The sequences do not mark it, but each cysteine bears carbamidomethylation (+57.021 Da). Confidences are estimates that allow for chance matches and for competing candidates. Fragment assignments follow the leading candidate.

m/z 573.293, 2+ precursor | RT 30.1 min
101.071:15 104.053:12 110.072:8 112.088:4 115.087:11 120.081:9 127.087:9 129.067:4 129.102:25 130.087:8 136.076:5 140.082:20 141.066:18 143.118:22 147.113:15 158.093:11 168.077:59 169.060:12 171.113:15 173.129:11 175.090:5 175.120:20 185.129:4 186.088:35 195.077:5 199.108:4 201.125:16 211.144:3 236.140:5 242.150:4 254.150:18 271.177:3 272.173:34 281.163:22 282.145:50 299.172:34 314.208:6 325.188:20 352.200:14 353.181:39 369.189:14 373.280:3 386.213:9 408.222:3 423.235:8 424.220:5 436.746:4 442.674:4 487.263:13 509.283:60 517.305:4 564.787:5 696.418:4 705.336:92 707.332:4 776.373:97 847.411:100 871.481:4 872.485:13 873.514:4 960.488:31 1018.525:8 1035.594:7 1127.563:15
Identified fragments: 175.120 -> y1, 272.173 -> y2, 386.213 -> y3, 487.263 -> y4, 705.336 -> y6, 776.373 -> y7, 847.411 -> y8, 960.488 -> y9, 186.088 -> b2, 299.172 -> b3, 369.189 -> y3-NH3, 168.077 -> b2-H2O, 169.060 -> b2-NH3, 281.163 -> b3-H2O, 282.145 -> b3-NH3, 352.200 -> b4-H2O, 353.181 -> b4-NH3, 423.235 -> b5-H2O, 424.220 -> b5-NH3, 101.071 -> a1, 158.093 -> a2, 271.177 -> a3, 143.118 -> internal-GL-CO, 171.113 -> internal-GL, 185.129 -> internal-LA, 242.150 -> internal-GLA, 104.053 -> immonium M, 112.088 -> immonium R-NH3
Possible identities:
1. QGLAAMSTNPR | confident
Molecular formula: C46H80N16O16S
Calculated monoisotopic mass: 1144.5659 Da
Matched intensity: 68%
Cleavages seen: 8 of 10
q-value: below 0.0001
Protein match: Single-stranded-DNA-specific exonuclease RecJ (recJ, A0A0B7GSF0)
Neutral mass: 1144.571 Da

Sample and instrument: Sample conditions: material: cell pellet. The protease used was trypsin. What were the spectra measured on? Q Exactive.